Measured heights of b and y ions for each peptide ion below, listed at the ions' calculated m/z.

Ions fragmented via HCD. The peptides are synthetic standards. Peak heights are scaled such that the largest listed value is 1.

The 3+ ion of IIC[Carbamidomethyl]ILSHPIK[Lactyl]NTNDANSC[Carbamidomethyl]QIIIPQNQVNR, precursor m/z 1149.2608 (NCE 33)
175.119		0.03 [y1],
388.230		0.03 [y3],
428.225		0.05 [y7(2+)],
630.332		0.02 [y5],
855.443		1.00 [y7],
968.527		0.28 [y8],
1081.611		0.29 [y9],
1194.695		0.08 [y10],
1322.754		0.05 [y11]

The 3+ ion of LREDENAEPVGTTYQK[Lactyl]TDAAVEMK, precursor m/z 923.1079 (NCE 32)
147.113		0.30 [y1],
278.153		0.24 [y2],
379.177		0.02 [b6(2+)],
407.196		0.19 [y3],
414.696		0.04 [b7(2+)],
506.264		0.09 [y4],
514.262		0.06 [b4],
527.744		0.04 [b9(2+)],
577.301		0.19 [y5],
596.798		0.01 [y10(2+)],
643.305		0.07 [b5],
648.339		0.11 [y6],
656.312		0.04 [b12(2+)],
678.329		0.06 [y11(2+)],
757.348		0.08 [b6],
763.365		0.07 [y7],
807.888		0.03 [y14(2+)],
828.385		0.28 [b7],
864.413		0.39 [y8],
905.948		0.10 [y16(2+)],
957.427		1.00 [b8],
970.469		0.02 [y17(2+)],
1064.529		0.26 [y9],
1153.548		0.10 [b10],
1192.588		0.04 [y10],
1210.570		0.05 [b11],
1245.585		0.05 [b22(2+)],
1311.618		0.01 [b12],
1355.651		0.11 [y11],
1412.665		0.03 [b13],
1456.699		0.13 [y12],
1557.746		0.01 [y13],
1575.729		0.01 [b14],
1614.768		0.01 [y14],
1703.787		0.05 [b15]

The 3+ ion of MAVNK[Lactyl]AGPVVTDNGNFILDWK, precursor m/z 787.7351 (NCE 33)
147.113		0.62 [y1],
203.085		0.47 [b2],
302.153		0.25 [b3],
333.192		1.00 [y2],
372.689		0.21 [b7(2+)],
421.215		0.21 [b8(2+)],
448.219		0.41 [y3],
561.303		0.71 [y4],
616.312		0.27 [b5],
674.387		0.39 [y5],
687.349		0.36 [b6],
744.371		0.66 [b7],
821.456		0.26 [y6],
940.492		0.23 [b9],
992.520		0.32 [y8],
1106.563		0.35 [y9],
1221.590		0.38 [y10],
1322.638		0.43 [y11],
1421.706		0.18 [y12]

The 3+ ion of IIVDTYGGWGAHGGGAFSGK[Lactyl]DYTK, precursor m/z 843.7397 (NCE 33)
147.113		0.18 [y1],
227.175		1.00 [b2],
248.160		0.29 [y2],
326.244		0.06 [b3],
411.224		0.34 [y3],
441.271		0.05 [b4],
526.251		0.21 [y4],
542.318		0.03 [b5],
698.828		0.25 [y13(2+)],
726.367		0.06 [y5],
734.347		0.06 [y14(2+)],
762.857		0.14 [y15(2+)],
783.388		0.16 [y6],
855.897		0.12 [y16(2+)],
870.420		0.23 [y7],
884.408		0.16 [y17(2+)],
912.919		0.47 [y18(2+)],
994.450		0.33 [y19(2+)],
1017.489		0.16 [y8],
1044.974		0.27 [y20(2+)],
1088.526		0.05 [y9],
1102.488		0.36 [y21(2+)],
1145.547		0.11 [y10],
1152.022		0.53 [y22(2+)],
1202.569		0.20 [y11],
1208.564		0.05 [y23(2+)],
1259.590		0.68 [y12],
1396.649		0.35 [y13],
1467.686		0.09 [y14],
1524.708		0.20 [y15],
1767.808		0.03 [y17],
1824.830		0.08 [y18]

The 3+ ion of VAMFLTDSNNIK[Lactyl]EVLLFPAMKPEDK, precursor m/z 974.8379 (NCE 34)
147.113		0.07 [y1],
171.113		0.40 [b2],
262.140		0.16 [y2],
302.153		0.35 [b3],
391.182		0.02 [y3],
449.222		0.10 [b4],
458.234		0.14 [y8(2+)],
488.235		0.77 [y4],
531.768		0.04 [y9(2+)],
562.306		0.04 [b5],
616.330		0.21 [y5],
747.371		0.15 [y6],
778.380		0.03 [b7],
818.408		0.09 [y7],
915.460		1.00 [y8],
1062.529		0.49 [y9],
1073.067		0.03 [y18(2+)],
1093.498		0.08 [b10],
1175.613		0.28 [y10],
1206.582		0.10 [b11],
1288.697		0.27 [y11],
1387.765		0.11 [y12],
1516.808		0.13 [y13],
1716.924		0.16 [y14]

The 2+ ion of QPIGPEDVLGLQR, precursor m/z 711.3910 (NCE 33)
175.119		0.25 [y1],
226.119		0.09 [b2],
303.178		0.16 [y2],
339.203		0.13 [b3],
396.224		0.02 [b4],
416.262		0.10 [y3],
465.256		0.02 [y8(2+)],
473.283		0.60 [y4],
513.783		0.23 [y9(2+)],
542.293		0.05 [y10(2+)],
586.367		0.54 [y5],
647.362		0.05 [y12(2+)],
685.436		0.50 [y6],
800.462		0.56 [y7],
929.505		0.32 [y8],
1026.558		0.62 [y9],
1083.579		1.00 [y10],
1196.663		0.75 [y11],
1293.716		0.02 [y12]

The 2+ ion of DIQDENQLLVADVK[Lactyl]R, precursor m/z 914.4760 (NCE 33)
175.119		0.68 [y1],
229.118		0.19 [b2],
357.177		0.19 [b3],
375.235		0.19 [y2],
472.204		0.14 [b4],
474.303		0.50 [y3],
589.330		0.37 [y4],
601.246		0.06 [b5],
660.367		1.00 [y5],
759.436		0.79 [y6],
843.348		0.17 [b7],
872.520		0.94 [y7],
956.432		0.08 [b8],
985.604		0.60 [y8],
1113.663		0.18 [y9],
1227.706		0.33 [y10],
1356.748		0.15 [y11],
1471.775		0.31 [y12]

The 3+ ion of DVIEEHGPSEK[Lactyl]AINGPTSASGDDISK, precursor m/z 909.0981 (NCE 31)
147.113		0.44 [y1],
215.103		0.84 [b2],
234.145		0.20 [y2],
328.187		0.17 [b3],
347.229		0.08 [y3],
362.169		0.04 [b6(2+)],
440.206		0.43 [y9(2+)],
457.229		0.02 [b4],
462.256		0.11 [y4],
539.257		0.91 [y11(2+)],
567.767		0.13 [y12(2+)],
577.283		0.06 [y5],
634.304		0.49 [y6],
647.302		0.59 [b11(2+)],
682.820		0.15 [b12(2+)],
721.336		0.91 [y7],
723.331		0.34 [b6],
739.362		0.08 [b13(2+)],
780.352		0.87 [b7],
792.373		0.68 [y8],
824.894		0.34 [b15(2+)],
877.405		0.07 [b8],
879.405		0.78 [y9],
881.429		0.25 [y17(2+)],
964.437		0.29 [b9],
980.453		0.37 [y10],
1001.982		0.06 [y20(2+)],
1077.506		0.49 [y11],
1093.480		0.18 [b10],
1132.519		0.17 [b22(2+)],
1134.527		0.63 [y12],
1248.570		1.00 [y13],
1293.596		0.83 [b11],
1305.630		0.04 [y25(2+)],
1361.654		0.10 [y14],
1364.633		0.69 [b12],
1432.691		0.14 [y15],
1477.717		0.10 [b13],
1591.760		0.10 [b14],
1632.807		0.02 [y16],
1648.781		0.03 [b15]

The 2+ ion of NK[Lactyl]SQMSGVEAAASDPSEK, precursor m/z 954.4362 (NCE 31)
147.113		0.07 [y1],
276.155		0.02 [y2],
315.166		1.00 [b2],
363.187		0.03 [y3],
402.198		0.11 [b3],
460.240		0.80 [y4],
530.257		0.15 [b4],
575.267		0.09 [y5],
588.272		0.01 [b11(2+)],
661.297		0.13 [b5],
662.299		0.16 [y6],
689.811		0.02 [y14(2+)],
733.336		0.19 [y7],
748.329		0.09 [b6],
804.373		0.15 [y8],
875.411		0.24 [y9],
904.419		0.01 [b8],
1004.453		0.20 [y10],
1033.462		0.03 [b9],
1103.521		0.07 [y11],
1104.499		0.02 [b10],
1160.543		0.18 [y12],
1247.575		0.26 [y13],
1378.615		0.13 [y14],
1506.674		0.05 [y15],
1593.706		0.17 [y16]

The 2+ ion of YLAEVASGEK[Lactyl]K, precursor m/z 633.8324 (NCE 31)
147.113		0.22 [y1],
277.155		0.82 [b2],
346.185		0.02 [y6(2+)],
347.229		0.32 [y2],
348.192		0.23 [b3],
395.719		0.02 [y7(2+)],
460.240		0.03 [y8(2+)],
476.271		0.04 [y3],
477.234		0.13 [b4],
495.759		0.01 [y9(2+)],
533.293		0.17 [y4],
620.325		0.41 [y5],
647.340		0.02 [b6],
691.362		0.68 [y6],
734.372		0.01 [b7],
790.430		0.39 [y7],
919.473		0.30 [y8],
990.510		1.00 [y9],
1103.594		0.08 [y10]